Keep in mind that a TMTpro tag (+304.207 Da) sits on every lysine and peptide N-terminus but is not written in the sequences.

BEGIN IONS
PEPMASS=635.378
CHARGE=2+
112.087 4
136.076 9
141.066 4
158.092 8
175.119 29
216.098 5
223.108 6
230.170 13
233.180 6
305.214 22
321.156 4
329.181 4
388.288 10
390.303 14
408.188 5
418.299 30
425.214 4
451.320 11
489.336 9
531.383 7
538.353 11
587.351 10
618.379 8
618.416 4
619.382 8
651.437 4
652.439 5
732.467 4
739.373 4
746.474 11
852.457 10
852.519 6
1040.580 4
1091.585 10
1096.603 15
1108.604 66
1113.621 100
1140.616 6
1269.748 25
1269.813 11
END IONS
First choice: ILSQVSYR
Probability correct: 99%
Modifications: only the fixed ones
Elemental formula: C51[13C]7H97N13[15N]2O16
Explained intensity: 37%
Backbone bonds with an ion: 6 of 7
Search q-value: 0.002
Source protein: cGMP-inhibited 3',5'-cyclic phosphodiesterase 3A (PDE3A, Q14432)
Residues: 710-717
Precursor neutral mass: 1268.741 Da
Ions assigned: 112.087 = R-NH3 immonium, 136.076 = Y immonium, 158.092 = y1-NH3, 175.119 = y1, 305.214 = cleaved tag, 321.156 = y2-NH3, 329.181 = internal-LSQ, 390.303 = a1, 408.188 = y3-NH3, 418.299 = b1, 425.214 = y3, 531.383 = b2, 618.416 = b3, 739.373 = y6, 746.474 = b4, 852.457 = y7, 1269.748 = precursor

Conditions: This one is from Homo sapiens. The proteins had been digested by trypsin. Recorded on Q Exactive HF-X. These are deconvoluted peaks, so an ion of higher charge, the precursor included, can appear at its 1+ m/z.